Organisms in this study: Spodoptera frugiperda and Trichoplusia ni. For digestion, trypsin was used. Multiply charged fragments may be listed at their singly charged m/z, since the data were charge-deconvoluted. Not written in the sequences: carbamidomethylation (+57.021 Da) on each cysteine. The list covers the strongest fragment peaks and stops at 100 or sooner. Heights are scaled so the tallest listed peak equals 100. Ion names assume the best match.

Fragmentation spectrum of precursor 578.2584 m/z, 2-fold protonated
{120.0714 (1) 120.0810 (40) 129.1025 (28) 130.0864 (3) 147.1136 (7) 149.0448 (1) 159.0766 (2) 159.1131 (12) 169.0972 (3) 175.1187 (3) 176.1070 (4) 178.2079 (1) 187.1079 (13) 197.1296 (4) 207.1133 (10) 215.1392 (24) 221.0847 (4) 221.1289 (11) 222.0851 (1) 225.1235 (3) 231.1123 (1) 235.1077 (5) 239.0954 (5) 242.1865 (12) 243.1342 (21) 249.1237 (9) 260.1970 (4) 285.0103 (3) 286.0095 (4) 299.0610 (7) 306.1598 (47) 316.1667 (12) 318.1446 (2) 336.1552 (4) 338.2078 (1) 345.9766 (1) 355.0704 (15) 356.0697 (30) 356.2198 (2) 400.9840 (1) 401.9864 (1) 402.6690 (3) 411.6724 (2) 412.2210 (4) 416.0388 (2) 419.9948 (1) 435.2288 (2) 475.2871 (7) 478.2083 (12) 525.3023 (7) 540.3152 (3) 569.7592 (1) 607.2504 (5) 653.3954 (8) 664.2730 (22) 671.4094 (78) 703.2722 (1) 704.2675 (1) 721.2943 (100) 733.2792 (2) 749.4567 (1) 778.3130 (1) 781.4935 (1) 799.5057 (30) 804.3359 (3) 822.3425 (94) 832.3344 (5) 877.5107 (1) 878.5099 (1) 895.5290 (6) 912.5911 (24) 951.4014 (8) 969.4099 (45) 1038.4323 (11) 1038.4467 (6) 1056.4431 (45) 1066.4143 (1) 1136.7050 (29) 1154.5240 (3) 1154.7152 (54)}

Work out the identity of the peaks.
y7 721.29 | y8 822.34 | y2 306.16 | y10 1056.44 | y9 969.41 | imm F 120.08 | y6 664.27 | b2 187.11 | b3-H2O 316.17 | y4 478.21 | a2 159.11 | int FT-CO 221.13 | y10-H2O 1038.43 | int SF-CO 207.11 | int FT 249.12 | y9-H2O 951.40 | y5 607.25 | int SF 235.11 | int SFT 336.16 | y1 175.12 | y8-H2O 804.34 | b2-H2O 169.10 | y8-H2O 2+ 402.67 | int TG 159.08 | y8 2+ 411.67 | int SFT-H2O 318.14 | b4 435.23 | int FT-H2O 231.11 | y7-NH3 704.27

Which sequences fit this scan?
VSFTGGEGDMR
Match confidence: firm

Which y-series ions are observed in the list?
y1, y2, y4, y5, y6, y7, y8, y9 and y10.

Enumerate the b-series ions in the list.
b2 and b4.

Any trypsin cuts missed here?
The peptide contains none.

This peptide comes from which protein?
Structural maintenance of chromosomes protein (LOC118276240, A0A9R0DEU8, Spodoptera frugiperda), residues 1086 to 1096 (not unique: other genes encoding it, 2).